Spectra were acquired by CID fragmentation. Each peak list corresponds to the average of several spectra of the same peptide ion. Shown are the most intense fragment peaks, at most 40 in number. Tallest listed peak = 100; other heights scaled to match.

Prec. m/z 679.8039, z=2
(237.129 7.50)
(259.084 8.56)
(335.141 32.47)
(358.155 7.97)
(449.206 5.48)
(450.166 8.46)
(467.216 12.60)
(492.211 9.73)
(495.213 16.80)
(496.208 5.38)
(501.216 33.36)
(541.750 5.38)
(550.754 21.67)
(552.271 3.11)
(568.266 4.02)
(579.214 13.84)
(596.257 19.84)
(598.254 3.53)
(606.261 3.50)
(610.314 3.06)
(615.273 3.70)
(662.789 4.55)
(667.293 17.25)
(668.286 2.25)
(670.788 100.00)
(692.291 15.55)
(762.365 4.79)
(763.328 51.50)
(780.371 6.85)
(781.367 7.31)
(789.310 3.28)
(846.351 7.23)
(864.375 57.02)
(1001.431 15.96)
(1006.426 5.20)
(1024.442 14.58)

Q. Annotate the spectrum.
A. 335.141 (y2 +C(+57.02)R) | 450.166 (y3 +D) | 579.214 (y4 +E) | 692.291 (y5 +I) | 763.328 (y6 +A) | 864.375 (y7 +T) | 1001.431 (y8 +H) | 501.216 (y8++) | 550.754 (y9++ +V) | 615.273 (y10++ +E) | 358.155 (b3 +EEV) | 495.213 (b4 +H) | 596.257 (b5 +T) | 667.293 (b6 +A) | 780.371 (b7 +I) | 1024.442 (b9 +ED) | 492.211 (y8-H2O++) | 541.750 (y9-H2O++) | 606.261 (y10-H2O++) | 762.365 (b7-H2O) | 1006.426 (b9-H2O) | 467.216 (a4) | 568.266 (a5) | 670.788 (prec-H2O++) | 237.129 (int(VH)) | 496.208 (b4 M+1) | 668.286 (b6 M+1)

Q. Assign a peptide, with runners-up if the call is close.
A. EEVHTAIEDC(+57.02)R
Certainty: 0.99

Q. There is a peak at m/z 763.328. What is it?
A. The annotation at m/z 763.328 is y6, which stands for the last 6 residues (AIEDCR), charge 1+.